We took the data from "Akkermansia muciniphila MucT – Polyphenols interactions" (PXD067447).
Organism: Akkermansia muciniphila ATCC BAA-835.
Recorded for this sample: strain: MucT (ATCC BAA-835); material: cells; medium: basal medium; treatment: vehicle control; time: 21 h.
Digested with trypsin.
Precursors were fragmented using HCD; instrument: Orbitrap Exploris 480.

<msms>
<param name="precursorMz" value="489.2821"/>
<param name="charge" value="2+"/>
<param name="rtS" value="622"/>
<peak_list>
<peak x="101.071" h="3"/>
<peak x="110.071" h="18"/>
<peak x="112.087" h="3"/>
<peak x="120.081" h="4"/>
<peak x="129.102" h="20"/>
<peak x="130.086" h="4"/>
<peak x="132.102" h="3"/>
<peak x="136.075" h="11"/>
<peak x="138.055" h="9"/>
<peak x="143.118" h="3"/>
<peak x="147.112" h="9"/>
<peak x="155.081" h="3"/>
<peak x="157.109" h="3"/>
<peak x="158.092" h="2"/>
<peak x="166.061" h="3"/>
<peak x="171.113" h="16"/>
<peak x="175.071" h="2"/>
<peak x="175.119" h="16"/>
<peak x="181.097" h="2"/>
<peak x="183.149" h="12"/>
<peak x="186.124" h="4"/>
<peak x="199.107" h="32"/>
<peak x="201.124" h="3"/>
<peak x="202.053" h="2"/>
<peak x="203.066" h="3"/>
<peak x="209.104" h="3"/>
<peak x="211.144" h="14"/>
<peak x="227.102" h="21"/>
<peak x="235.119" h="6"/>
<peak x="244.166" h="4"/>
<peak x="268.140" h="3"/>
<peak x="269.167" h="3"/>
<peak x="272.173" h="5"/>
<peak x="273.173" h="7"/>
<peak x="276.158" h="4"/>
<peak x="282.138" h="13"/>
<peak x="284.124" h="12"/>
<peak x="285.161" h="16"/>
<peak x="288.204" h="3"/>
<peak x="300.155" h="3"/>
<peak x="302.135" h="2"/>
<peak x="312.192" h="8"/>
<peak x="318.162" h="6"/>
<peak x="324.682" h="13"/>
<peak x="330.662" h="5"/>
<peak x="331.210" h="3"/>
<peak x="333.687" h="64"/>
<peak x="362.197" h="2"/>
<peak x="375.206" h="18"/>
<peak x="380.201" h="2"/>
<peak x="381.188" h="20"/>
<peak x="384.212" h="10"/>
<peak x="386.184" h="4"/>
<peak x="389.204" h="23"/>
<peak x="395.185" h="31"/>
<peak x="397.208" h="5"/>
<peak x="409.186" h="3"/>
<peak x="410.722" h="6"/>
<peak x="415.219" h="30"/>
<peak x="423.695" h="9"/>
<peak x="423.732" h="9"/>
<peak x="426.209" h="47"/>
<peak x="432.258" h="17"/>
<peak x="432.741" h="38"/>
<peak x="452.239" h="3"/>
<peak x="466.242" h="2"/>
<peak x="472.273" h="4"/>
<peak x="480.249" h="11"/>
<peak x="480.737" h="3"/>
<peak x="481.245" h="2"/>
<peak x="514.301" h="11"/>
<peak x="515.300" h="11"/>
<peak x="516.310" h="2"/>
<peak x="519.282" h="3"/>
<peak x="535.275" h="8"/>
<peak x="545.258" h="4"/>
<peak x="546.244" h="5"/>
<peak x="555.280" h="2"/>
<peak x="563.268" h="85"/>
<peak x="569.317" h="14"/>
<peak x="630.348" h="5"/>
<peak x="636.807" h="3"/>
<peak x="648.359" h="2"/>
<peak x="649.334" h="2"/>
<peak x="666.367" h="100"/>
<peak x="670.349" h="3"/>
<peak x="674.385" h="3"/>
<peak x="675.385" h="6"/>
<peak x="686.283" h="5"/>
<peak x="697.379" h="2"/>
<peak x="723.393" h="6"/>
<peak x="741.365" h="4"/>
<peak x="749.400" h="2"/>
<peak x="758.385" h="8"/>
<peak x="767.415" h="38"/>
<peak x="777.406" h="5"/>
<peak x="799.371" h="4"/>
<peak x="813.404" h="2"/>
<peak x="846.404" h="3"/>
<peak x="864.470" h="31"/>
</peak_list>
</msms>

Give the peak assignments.
666.37 [y6] | 333.69 [y6²⁺] | 432.74 [y8²⁺] | 767.42 [y7] | 199.11 [internal PT] | 864.47 [y8] | 375.21 [y7-H2O²⁺] | 110.07 [immonium H] | 432.26 [y4] | 175.12 [y1] | 171.11 [internal PT-CO] | 285.16 [y5²⁺] | 211.14 [b2] | 569.32 [y5] | 324.68 [y6-H2O²⁺] | 183.15 [a2] | 384.21 [y7²⁺] | 423.73 [y8-H2O²⁺] | 312.19 [b3] | 235.12 [internal PH] | 276.16 [y5-H2O²⁺] | 331.21 [y3] | 112.09 [immonium R-NH3] | 157.11 [y1-H2O] | 749.40 [y7-H2O] | 158.09 [y1-NH3] | 648.36 [y6-H2O] | 181.10 [internal PT-H2O]

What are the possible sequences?
IPTPHTGVR - very strong, 99%